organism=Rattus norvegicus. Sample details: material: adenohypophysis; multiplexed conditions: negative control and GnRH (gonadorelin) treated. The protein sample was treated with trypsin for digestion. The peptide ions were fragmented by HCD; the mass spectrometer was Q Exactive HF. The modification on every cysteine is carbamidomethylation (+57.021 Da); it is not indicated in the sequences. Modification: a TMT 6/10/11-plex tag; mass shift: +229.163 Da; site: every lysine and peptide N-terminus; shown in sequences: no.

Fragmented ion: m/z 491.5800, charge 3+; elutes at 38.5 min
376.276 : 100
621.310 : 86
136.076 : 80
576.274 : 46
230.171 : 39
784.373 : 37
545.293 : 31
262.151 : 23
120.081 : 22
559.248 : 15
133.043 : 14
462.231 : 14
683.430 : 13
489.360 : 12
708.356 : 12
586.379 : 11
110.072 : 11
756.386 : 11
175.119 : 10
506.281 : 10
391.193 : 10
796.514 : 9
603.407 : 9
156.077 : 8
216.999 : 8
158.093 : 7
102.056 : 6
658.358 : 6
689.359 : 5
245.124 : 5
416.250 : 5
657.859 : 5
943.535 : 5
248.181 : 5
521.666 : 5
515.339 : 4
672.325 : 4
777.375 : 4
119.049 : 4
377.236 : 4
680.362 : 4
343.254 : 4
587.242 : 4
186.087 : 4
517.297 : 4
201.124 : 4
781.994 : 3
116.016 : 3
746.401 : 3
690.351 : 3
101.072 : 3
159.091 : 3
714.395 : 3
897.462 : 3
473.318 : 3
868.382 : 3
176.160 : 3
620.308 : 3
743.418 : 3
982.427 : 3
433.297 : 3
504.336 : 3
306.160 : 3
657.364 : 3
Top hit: FEDYLNAESR (very high)
PTMs: only the fixed ones | Molecular formula: C62[13C]4H98N15[15N]O22 | Monoisotopic mass: 1471.7146 Da | Precursor mass error: +2.4 ppm | Bond coverage: 9 of 9 | Neutral mass: 1471.718 Da | Residues whose order the peaks leave open: none
Explained peaks:
376.276 : 100 [?]
621.310 : 86 [b3]
136.076 : 80 [imm. Y]
576.274 : 46 [y5]
230.171 : 39 [intact tag]
784.373 : 37 [b4]
545.293 : 31 [?]
262.151 : 23 [y2]
120.081 : 22 [imm. F]
559.248 : 15 [y5-NH3]
133.043 : 14 [?]
462.231 : 14 [y4]
683.430 : 13 [?]
489.360 : 12 [?]
708.356 : 12 [?]
586.379 : 11 [?]
110.072 : 11 [?]
756.386 : 11 [?]
175.119 : 10 [y1]
506.281 : 10 [b2]
391.193 : 10 [y3]
796.514 : 9 [?]
603.407 : 9 [?]
156.077 : 8 [?]
216.999 : 8 [?]
158.093 : 7 [y1-NH3]
102.056 : 6 [imm. E]
658.358 : 6 [?]
689.359 : 5 [y6]
245.124 : 5 [y2-NH3]
416.250 : 5 [?]
657.859 : 5 [?]
943.535 : 5 [?]
248.181 : 5 [?]
521.666 : 5 [?]
515.339 : 4 [?]
672.325 : 4 [y6-NH3]
777.375 : 4 [?]
119.049 : 4 [?]
377.236 : 4 [b1]
680.362 : 4 [?]
343.254 : 4 [?]
587.242 : 4 [?]
186.087 : 4 [int NA]
517.297 : 4 [?]
201.124 : 4 [?]
781.994 : 3 [?]
116.016 : 3 [?]
746.401 : 3 [?]
690.351 : 3 [?]
101.072 : 3 [?]
159.091 : 3 [?]
714.395 : 3 [?]
897.462 : 3 [b5]
473.318 : 3 [?]
868.382 : 3 [?]
176.160 : 3 [?]
620.308 : 3 [?]
743.418 : 3 [?]
982.427 : 3 [?]
433.297 : 3 [?]
504.336 : 3 [?]
306.160 : 3 [?]
657.364 : 3 [?]